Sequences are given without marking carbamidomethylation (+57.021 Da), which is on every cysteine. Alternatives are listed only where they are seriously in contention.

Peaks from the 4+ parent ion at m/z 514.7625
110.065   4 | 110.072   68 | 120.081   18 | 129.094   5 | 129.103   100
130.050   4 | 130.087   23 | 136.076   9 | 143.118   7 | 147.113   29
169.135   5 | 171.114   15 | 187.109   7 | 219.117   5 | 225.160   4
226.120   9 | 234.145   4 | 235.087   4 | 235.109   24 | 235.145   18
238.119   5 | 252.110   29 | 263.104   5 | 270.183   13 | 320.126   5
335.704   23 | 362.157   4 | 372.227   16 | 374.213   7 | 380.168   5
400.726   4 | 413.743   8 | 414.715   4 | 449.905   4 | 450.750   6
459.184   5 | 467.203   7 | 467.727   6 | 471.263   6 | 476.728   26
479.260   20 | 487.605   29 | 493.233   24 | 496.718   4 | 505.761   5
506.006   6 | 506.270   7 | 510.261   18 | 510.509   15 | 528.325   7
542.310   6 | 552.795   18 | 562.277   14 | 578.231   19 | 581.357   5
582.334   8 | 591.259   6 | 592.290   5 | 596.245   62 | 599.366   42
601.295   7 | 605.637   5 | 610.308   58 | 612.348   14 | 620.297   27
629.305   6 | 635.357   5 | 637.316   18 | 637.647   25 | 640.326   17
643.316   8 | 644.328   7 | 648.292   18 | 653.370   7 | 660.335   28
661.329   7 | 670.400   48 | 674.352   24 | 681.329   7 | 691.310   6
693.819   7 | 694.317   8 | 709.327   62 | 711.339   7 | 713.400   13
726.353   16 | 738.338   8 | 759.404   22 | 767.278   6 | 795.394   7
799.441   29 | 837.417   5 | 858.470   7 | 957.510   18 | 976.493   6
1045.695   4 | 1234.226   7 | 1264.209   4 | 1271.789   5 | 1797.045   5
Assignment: HNQSELKDFGTEAARPQK
Assignment confidence: 0.99
Modifications: none | Calculated monoisotopic mass: 2055.0134 Da | Backbone bonds with an ion: 16 of 17 | Precursor neutral mass: 2055.021 Da | Order not fixed by the main ion series: P16-Q17
Annotated peaks: y_1 at 147.113; y_3 at 372.227; y_4 at 528.325; y_5 at 599.366; y_6 at 670.400; y_6++ at 335.704; y_7 at 799.441; y_8++ at 450.750; y_9 at 957.510; y_9++ at 479.260; y_10++ at 552.795; y_11++ at 610.308; y_12++ at 674.352; y_12+++ at 449.905; y_13+++ at 487.605; y_17+++ at 640.326; b_2 at 252.110; b_3 at 380.168; b_4 at 467.203; b_5 at 596.245; b_6 at 709.327; b_7 at 837.417; b_8++ at 476.728; b_11++ at 629.305; b_12++ at 693.819; b_15+++ at 562.277; b_17+++ at 637.316; y_1-H2O at 129.103; y_1-NH3 at 130.087; y_5-NH3 at 582.334; y_6-NH3 at 653.370; y_11-H2O++ at 601.295; b_2-NH3 at 235.087; b_3-H2O at 362.157; b_5-H2O at 578.231; b_6-H2O at 691.310; b_8-H2O++ at 467.727; b_11-H2O++ at 620.297; a_6 at 681.329; precursor-H2O++++ at 510.261; precursor-NH3++++ at 510.509; internal PQ at 226.120; internal DF-CO at 235.109; internal DF at 263.104; internal DFG at 320.126; internal NQSE at 459.184; imm(H) at 110.072; imm(F) at 120.081; b_17+++ iso1 at 637.647; b_12++ iso1 at 694.317

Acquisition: The biological source of the sample is Homo sapiens. Peptide fragmentation: HCD.